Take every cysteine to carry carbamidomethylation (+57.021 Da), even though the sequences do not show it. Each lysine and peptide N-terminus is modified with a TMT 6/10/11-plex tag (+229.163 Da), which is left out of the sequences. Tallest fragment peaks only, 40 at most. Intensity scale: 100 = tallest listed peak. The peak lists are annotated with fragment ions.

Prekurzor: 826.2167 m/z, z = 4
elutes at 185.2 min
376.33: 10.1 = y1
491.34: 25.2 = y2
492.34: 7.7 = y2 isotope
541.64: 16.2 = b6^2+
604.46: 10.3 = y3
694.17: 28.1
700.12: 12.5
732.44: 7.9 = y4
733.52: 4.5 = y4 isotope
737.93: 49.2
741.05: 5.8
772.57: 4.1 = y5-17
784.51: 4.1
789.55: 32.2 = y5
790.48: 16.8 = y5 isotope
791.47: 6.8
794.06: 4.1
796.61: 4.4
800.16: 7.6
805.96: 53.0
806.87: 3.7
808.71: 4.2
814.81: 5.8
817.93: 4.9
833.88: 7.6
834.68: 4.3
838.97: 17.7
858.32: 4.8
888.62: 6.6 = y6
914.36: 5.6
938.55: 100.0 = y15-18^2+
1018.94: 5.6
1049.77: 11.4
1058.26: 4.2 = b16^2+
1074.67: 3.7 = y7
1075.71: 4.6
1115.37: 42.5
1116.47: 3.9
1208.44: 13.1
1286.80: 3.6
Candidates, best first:
- GLPQVKPETASVCSTTLWVGQLDK 0.90
Chemical formula: C139[13C]12H248N33[15N]3O43S
Calculated monoisotopic mass: 3300.8360 Da
Share of listed intensity explained: 44%
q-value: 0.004
Organism: Homo sapiens
Order not fixed by the main ion series: G1-K6, P7-T16

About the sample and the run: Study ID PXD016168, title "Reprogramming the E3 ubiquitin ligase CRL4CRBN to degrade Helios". The origin of the sample is Homo sapiens. Recorded for this sample: run type: fraction series; strain: Jurkat; material: cells; health: T-cell acute lymphoblastic leukemia cell line; time: 4 hours; tmt channels: vehicle (DMSO) x3, ALV1 1 µM, ALV2 1 µM; fraction: 12. Enzyme: trypsin. Fragmentation by CID; spectra measured on Orbitrap Fusion Lumos. Expect fragment mass errors of up to 0.5 m/z.